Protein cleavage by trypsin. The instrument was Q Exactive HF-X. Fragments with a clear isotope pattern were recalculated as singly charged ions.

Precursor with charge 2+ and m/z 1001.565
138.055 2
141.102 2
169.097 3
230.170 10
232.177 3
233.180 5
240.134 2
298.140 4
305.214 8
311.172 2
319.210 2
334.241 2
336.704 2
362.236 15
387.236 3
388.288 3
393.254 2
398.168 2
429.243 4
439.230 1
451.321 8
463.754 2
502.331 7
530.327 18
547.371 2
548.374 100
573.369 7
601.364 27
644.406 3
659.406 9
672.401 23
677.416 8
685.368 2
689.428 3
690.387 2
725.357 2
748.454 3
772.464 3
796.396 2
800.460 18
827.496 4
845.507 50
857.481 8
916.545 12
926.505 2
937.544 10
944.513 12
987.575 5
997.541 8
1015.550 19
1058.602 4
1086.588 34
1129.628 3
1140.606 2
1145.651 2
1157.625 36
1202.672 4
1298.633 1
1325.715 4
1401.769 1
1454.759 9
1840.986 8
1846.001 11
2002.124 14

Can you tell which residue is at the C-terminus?
Lysine, symbol K.

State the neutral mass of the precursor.
Using (m/z − 1.00728) × 2, the mass is 2001.115 Da.

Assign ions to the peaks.
451.321 → y1 +K(tmtpro)
548.374 → y2 +P
677.416 → y3 +E
748.454 → y4 +A
845.507 → y5 +P
916.545 → y6 +A
987.575 → y7 +A
1145.651 → y9 +SA
1202.672 → y10 +G
1401.769 → y12 +AQ
362.236 → b1 +(tmtpro)-G
530.327 → b3 +PA
601.364 → b4 +A
672.401 → b5 +A
800.460 → b6 +Q
857.481 → b7 +G
944.513 → b8 +S
1015.550 → b9 +A
1086.588 → b10 +A
1157.625 → b11 +A
1325.715 → b13 +PA
1454.759 → b14 +E
659.406 → y3-H2O
827.496 → y5-H2O
926.505 → b8-H2O
997.541 → b9-H2O
1140.606 → b11-NH3
334.241 → a1
502.331 → a3
573.369 → a4
644.406 → a5
772.464 → a6
1129.628 → a11
2002.124 → precursor
141.102 → internal-PA-CO
169.097 → internal-PA
240.134 → internal-PAA
298.140 → internal-PAE
311.172 → internal-PAAA
439.230 → internal-PAAAQ
305.214 → tag ion

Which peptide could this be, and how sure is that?
#1 (tmtpro)-GPAAAQGSAAAPAEPK(tmtpro), 99%

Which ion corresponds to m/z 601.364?
The signal at m/z 601.364 corresponds to b4, namely the first 4 residues (GPAA), charge 1+.